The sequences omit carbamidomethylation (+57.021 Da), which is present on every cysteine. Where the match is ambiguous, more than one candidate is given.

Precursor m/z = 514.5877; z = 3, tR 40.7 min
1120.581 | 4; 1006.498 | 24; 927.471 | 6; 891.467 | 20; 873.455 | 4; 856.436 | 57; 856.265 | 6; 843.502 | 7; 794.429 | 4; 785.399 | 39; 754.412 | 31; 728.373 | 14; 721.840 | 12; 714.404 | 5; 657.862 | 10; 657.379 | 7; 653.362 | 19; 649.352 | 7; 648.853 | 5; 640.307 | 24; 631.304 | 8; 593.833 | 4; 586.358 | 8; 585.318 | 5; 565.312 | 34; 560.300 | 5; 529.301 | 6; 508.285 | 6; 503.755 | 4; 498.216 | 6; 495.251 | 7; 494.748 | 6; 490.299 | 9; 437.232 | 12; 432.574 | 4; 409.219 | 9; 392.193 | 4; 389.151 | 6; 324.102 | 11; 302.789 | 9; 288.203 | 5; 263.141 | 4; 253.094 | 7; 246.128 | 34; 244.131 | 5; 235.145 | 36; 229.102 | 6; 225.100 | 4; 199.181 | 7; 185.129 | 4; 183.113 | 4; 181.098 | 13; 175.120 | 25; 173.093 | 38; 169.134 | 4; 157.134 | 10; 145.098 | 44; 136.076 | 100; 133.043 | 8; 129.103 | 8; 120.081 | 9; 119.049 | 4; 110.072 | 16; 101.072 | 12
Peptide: VYCIDHTYTTIR
Conf.: high
Modifications: only the fixed ones
Formula: C68H104N18O21S
Calculated monoisotopic mass: 1540.7344 Da
Explained intensity: 47%
Backbone bonds with an ion: 10 of 11
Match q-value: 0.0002
Neutral mass: 1540.741 Da
Stretches of unproven order: none
What each peak is: 110.072 (immonium H) | 133.043 (immonium C(cam)) | 136.076 (immonium Y) | 175.120 (y1) | 225.100 (DH-CO internal) | 235.145 (a2) | 253.094 (DH internal) | 263.141 (b2) | 288.203 (y2) | 324.102 (YC internal) | 389.151 (CID internal) | 437.232 (y7-H2O 2+) | 490.299 (y4) | 494.748 (y8-H2O 2+) | 495.251 (y8-H2O 2+ isotope) | 503.755 (y8 2+) | 560.300 (y9 2+) | 631.304 (y10-H2O 2+) | 640.307 (y10 2+) | 653.362 (y5) | 721.840 (y11 2+) | 754.412 (y6) | 873.455 (y7-H2O) | 891.467 (y7) | 1006.498 (y8)
Likely interfering peptide: TAAGYGVFSR, 2+, precursor 514.77. Ions: 173.093 (b2) | 244.131 (b3) | 409.219 (y3) | 508.285 (y4) | 565.312 (y5) | 728.373 (y6) | 785.399 (y7) | 856.436 (y8) | 927.471 (y9)

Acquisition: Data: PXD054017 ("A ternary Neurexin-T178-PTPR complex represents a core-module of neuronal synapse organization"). Species listed for the study: Mus musculus and Rattus norvegicus. Protease: trypsin. Fragmentation by HCD.